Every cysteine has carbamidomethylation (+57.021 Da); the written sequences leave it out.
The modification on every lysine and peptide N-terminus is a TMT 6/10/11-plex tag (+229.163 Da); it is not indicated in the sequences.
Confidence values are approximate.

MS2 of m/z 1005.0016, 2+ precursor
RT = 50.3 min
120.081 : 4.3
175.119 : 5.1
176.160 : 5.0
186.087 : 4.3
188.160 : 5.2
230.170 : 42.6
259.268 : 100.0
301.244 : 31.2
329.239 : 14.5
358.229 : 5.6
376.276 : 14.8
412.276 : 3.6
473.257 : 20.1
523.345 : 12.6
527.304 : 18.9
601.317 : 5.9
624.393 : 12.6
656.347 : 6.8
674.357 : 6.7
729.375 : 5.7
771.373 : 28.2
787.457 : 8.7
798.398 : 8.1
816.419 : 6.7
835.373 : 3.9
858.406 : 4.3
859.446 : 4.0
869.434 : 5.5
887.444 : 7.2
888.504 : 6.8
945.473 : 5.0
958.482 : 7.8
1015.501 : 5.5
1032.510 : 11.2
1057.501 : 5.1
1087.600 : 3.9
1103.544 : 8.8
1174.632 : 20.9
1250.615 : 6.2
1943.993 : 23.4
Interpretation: VM(ox)DEN(deam)SAQTYTFK - 0.95
Formula: C82[13C]8H139N17[15N]2O30S; Precursor error: +1.1 ppm; Cleavages seen: 8 of 12; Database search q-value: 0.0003; Stretches of unproven order: M2-N5, A7-Q8
Matched peaks:
120.081 : 4.3 = immonium F
175.119 : 5.1 = none
176.160 : 5.0 = none
186.087 : 4.3 = none
188.160 : 5.2 = none
230.170 : 42.6 = whole tag
259.268 : 100.0 = none
301.244 : 31.2 = a1
329.239 : 14.5 = b1
358.229 : 5.6 = none
376.276 : 14.8 = y1
412.276 : 3.6 = b2-CH4SO
473.257 : 20.1 = none
523.345 : 12.6 = y2
527.304 : 18.9 = b3-CH4SO
601.317 : 5.9 = none
624.393 : 12.6 = y3
656.347 : 6.8 = b4-CH4SO
674.357 : 6.7 = none
729.375 : 5.7 = none
771.373 : 28.2 = b5-CH4SO
787.457 : 8.7 = y4
798.398 : 8.1 = none
816.419 : 6.7 = none
835.373 : 3.9 = b5
858.406 : 4.3 = b6-CH4SO
859.446 : 4.0 = none
869.434 : 5.5 = none
887.444 : 7.2 = none
888.504 : 6.8 = y5
945.473 : 5.0 = none
958.482 : 7.8 = none
1015.501 : 5.5 = none
1032.510 : 11.2 = none
1057.501 : 5.1 = b8-CH4SO
1087.600 : 3.9 = y7
1103.544 : 8.8 = none
1174.632 : 20.9 = y8
1250.615 : 6.2 = none
1943.993 : 23.4 = none

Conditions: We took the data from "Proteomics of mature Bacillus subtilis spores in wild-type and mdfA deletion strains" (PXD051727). Sampled organism(s): Bacillus subtilis PY79. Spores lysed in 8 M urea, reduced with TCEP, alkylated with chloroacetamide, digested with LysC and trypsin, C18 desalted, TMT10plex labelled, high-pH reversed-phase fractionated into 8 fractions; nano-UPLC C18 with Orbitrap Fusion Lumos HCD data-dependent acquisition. The sample: strain: PY79; material: mature spores; extract: high pH reversed-phase peptide fraction; fraction: 2. The sample was digested using trypsin.